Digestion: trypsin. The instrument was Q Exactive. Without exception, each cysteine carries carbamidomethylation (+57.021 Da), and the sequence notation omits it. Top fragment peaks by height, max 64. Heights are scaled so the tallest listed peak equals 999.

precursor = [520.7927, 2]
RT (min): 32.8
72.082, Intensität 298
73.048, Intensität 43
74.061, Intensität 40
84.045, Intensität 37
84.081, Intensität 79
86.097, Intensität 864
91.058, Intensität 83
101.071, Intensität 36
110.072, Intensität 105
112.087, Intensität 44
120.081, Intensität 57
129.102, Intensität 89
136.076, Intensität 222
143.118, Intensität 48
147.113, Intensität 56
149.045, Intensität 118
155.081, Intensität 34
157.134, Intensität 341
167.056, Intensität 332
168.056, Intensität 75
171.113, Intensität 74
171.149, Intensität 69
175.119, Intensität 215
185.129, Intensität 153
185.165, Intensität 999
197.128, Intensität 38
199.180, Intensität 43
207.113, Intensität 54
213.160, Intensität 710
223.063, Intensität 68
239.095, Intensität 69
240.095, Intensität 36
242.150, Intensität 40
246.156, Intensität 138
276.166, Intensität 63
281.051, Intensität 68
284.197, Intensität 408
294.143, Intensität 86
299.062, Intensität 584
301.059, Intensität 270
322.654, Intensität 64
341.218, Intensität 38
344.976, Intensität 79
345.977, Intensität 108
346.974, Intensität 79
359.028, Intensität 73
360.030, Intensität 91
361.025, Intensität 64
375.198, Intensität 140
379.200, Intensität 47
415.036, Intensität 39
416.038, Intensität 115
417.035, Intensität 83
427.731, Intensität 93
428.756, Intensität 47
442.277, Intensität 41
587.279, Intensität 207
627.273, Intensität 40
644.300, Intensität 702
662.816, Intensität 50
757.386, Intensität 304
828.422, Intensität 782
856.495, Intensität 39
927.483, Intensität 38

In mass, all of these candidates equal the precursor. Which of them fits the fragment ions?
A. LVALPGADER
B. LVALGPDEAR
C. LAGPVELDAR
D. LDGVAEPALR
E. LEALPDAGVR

Answer: B, LVALGPDEAR. b and y ions with a match: 9 for A, 13 for B, 5 for C, 2 for D and 2 for E.

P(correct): 0.99
Fragment matches:
mz,ion
72.082,immonium V
84.045,immonium E-H2O
86.097,immonium L/I
112.087,immonium R-NH3
143.118,VA-CO internal
155.081,GP internal
157.134,AL-CO internal
171.113,VA internal
175.119,y1+
185.129,AL internal
185.165,a2+
213.160,b2+
242.150,ALG internal
246.156,y2+
284.197,b3+
294.143,y5++
322.654,y6++
341.218,VALG internal
375.198,y3+
379.200,y7++
587.279,y5+
627.273,y6-NH3+
644.300,y6+
757.386,y7+
828.422,y8+
927.483,y9+